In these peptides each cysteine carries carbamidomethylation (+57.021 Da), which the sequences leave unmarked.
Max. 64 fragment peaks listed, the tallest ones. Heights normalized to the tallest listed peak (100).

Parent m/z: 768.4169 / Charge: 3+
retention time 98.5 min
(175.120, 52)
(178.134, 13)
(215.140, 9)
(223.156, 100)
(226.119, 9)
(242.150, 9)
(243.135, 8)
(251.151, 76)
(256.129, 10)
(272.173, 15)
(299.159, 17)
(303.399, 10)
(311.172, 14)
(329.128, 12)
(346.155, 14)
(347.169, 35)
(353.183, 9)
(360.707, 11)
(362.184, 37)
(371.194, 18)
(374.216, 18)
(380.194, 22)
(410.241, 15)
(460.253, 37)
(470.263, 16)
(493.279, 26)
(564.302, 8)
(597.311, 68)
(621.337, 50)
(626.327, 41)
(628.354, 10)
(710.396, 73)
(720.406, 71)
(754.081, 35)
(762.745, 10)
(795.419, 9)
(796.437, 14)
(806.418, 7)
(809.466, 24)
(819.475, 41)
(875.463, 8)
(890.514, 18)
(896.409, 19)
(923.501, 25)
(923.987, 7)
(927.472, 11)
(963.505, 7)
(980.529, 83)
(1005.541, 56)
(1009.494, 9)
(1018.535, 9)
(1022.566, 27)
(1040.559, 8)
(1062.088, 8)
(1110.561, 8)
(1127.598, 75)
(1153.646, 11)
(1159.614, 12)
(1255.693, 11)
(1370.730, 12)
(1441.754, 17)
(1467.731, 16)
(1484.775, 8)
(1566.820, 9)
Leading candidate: HIEIQVVADK(carb)FGNVIHLGDR
Posterior probability: 90%
Formula: C102H163N31O30
Theoretical neutral mass: 2302.2182 Da
Precursor mass error: +4.6 ppm
Neutral mass: 2302.229 Da
Residues whose order the peaks leave open: H1-I2, G18-D19
Labelled peaks:
a2: 223.156
y9: 980.529
b2: 251.151
y10: 1127.598
y6: 710.396
b6: 720.406
y5: 597.311
b9: 1005.541
y1: 175.120
b5: 621.337
b7: 819.475
y4: 460.253
b3-H2O: 362.184
y3: 347.169
b4: 493.279
y8: 923.501
y7: 809.466
b3: 380.194
internal EIQ: 371.194
b8: 890.514
y5 2+: 299.159
internal EIQV: 470.263
y13-NH3: 1467.731
b7 2+: 410.241
b5 2+: 311.172
b10-NH3: 1159.614
b6 2+: 360.707
prec-NH3 3+: 762.745
y18-NH3 2+: 1018.535
internal IE-CO: 215.140
internal IQ: 242.150
internal EIQ-H2O: 353.183
y14-NH3: 1566.820
y10 2+: 564.302
y13: 1484.775
internal IE: 243.135
y9-NH3: 963.505

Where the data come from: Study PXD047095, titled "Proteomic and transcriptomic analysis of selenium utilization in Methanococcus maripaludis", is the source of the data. Source species: Methanococcus maripaludis. The sample: strain: JJ (DSM 2067); genome: CP026606; material: cells; medium: McSe medium. Cleavage enzyme: trypsin. Instrument = Q Exactive; fragmentation = HCD.